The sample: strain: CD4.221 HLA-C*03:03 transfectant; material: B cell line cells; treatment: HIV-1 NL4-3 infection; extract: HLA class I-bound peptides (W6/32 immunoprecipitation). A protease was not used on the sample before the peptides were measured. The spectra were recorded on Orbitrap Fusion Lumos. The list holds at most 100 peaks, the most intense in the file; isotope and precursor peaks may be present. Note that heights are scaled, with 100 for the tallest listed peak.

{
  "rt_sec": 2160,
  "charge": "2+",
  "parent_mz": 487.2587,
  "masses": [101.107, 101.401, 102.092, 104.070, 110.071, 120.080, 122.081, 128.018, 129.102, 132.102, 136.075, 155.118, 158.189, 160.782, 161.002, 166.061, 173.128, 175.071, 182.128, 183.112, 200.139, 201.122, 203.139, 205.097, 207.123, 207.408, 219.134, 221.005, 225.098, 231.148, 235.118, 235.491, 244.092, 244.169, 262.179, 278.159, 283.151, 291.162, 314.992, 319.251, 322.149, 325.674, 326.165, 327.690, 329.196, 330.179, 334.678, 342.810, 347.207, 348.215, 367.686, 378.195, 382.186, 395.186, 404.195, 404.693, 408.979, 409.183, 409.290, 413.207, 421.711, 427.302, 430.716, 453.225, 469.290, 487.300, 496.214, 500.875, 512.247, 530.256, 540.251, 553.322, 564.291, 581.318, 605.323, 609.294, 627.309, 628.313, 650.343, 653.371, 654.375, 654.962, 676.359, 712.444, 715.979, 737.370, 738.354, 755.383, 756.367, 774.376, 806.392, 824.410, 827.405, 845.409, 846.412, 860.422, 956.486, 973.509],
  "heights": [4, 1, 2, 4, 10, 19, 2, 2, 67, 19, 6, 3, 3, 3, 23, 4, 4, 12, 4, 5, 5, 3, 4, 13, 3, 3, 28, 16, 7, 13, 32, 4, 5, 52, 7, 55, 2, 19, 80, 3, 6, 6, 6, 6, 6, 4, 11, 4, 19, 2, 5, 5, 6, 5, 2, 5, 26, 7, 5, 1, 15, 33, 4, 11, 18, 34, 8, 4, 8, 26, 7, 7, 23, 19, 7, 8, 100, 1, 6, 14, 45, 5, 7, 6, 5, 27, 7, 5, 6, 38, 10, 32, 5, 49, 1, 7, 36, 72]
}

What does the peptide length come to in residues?
Residue count: 9.

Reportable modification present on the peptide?
No modifications to list.

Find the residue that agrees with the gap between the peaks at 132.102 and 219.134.
The two peaks differ by 87.032; this matches serine (S), residue mass 87.032.

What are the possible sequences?
KAFPHSSSL (99%)

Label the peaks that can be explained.
132.10: y1
219.13: y2
530.26: y5
627.31: y6
774.38: y7
845.41: y8
200.14: b2
347.21: b3
581.32: b5
291.16: b5++
334.68: b6++
755.38: b7
378.20: b7++
421.71: b8++
201.12: y2-H2O
512.25: y5-H2O
609.29: y6-H2O
756.37: y7-H2O
827.41: y8-H2O
182.13: b2-H2O
183.11: b2-NH3
329.20: b3-H2O
330.18: b3-NH3
564.29: b5-NH3
650.34: b6-H2O
325.67: b6-H2O++
326.17: b6-NH3++
737.37: b7-H2O
738.35: b7-NH3
824.41: b8-H2O
101.11: a1
553.32: a5
973.51: precursor
322.15: internal PHS
382.19: internal FPH
409.18: internal PHSS
453.23: internal AFPH
496.21: internal PHSSS
110.07: imm H
120.08: imm F
628.31: y6 M+1
846.41: y8 M+1

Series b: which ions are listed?
b2, b3, b5, b6, b7 and b8.

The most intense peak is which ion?
Assignment for m/z 627.309: y6, i.e. the last 6 residues (PHSSSL), charge 1+.